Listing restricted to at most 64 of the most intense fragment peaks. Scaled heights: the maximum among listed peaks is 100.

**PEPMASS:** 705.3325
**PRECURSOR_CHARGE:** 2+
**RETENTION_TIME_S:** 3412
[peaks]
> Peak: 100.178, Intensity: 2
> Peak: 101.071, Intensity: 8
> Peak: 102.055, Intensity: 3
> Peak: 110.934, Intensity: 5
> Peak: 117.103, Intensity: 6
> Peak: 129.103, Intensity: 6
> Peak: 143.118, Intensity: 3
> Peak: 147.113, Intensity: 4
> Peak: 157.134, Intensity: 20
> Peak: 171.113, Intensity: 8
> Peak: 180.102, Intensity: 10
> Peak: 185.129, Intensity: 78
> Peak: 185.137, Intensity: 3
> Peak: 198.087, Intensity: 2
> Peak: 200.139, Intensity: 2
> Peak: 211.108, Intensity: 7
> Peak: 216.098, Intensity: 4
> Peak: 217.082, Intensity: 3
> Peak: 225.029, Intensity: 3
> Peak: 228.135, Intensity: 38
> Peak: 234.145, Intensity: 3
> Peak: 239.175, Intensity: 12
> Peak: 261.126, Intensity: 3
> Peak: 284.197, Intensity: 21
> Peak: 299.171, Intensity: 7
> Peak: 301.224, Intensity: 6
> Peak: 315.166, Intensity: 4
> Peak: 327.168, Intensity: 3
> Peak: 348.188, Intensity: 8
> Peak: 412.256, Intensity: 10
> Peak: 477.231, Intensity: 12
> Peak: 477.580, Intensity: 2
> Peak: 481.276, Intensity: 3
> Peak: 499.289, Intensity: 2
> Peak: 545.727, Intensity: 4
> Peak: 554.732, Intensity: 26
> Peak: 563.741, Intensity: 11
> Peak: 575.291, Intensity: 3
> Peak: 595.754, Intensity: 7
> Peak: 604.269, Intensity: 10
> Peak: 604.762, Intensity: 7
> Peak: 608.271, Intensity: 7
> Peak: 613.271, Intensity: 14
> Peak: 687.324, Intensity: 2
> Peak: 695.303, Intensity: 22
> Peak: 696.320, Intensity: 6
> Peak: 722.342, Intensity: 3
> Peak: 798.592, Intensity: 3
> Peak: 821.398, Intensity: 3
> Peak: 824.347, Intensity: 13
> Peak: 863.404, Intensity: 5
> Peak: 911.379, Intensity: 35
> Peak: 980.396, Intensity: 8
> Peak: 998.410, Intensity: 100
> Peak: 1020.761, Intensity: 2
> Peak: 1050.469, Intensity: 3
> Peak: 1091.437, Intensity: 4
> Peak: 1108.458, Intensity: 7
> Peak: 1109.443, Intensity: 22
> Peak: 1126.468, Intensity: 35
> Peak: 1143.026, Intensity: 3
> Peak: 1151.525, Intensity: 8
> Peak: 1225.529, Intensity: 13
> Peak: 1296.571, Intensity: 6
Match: LAVQSSESMENSK
Match confidence: firm
Close rivals: n/a
Precursor mass error: +0.0 ppm
Cleavages seen: 12 of 12
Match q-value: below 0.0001
Order not shown by the fragments: none
Peak annotations: 101.071 imm(Q) | 102.055 imm(E) | 129.103 y(1)-H2O | 143.118 internal AV-CO | 147.113 y(1) | 157.134 a(2) | 171.113 internal AV | 185.129 b(2) | 198.087 internal QS-H2O | 200.139 internal VQ-CO | 216.098 internal QS | 217.082 internal SE | 228.135 internal VQ | 234.145 y(2) | 284.197 b(3) | 299.171 internal AVQ | 315.166 internal VQS | 348.188 y(3) | 412.256 b(4) | 477.231 y(4) | 481.276 b(5)-H2O | 499.289 b(5) | 554.732 y(10)-H2O 2+ | 563.741 y(10) 2+ | 604.269 y(11)-H2O 2+ | 604.762 y(11)-NH3 2+ | 608.271 y(5) | 613.271 y(11) 2+ | 695.303 y(6) | 824.347 y(7) | 911.379 y(8) | 980.396 y(9)-H2O | 998.410 y(9) | 1108.458 y(10)-H2O | 1109.443 y(10)-NH3 | 1126.468 y(10) | 1225.529 y(11) | 1296.571 y(12)

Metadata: In terms of species, the sample is from Drosophila melanogaster. S2R+ cells depleted by dsRNA over 6 days, MG132 for 6 h before RIPA lysis; SILAC heavy/light lysates mixed 1:1, in-gel trypsin digestion, C18 StageTips; LC-MS/MS on Q Exactive Plus, MaxQuant quantification. Sample conditions: strain: S2R+; material: cells; genotype: control knockdown (lacZ dsRNA). Digested with trypsin. Fragment spectra were generated by HCD and measured on Q Exactive Plus.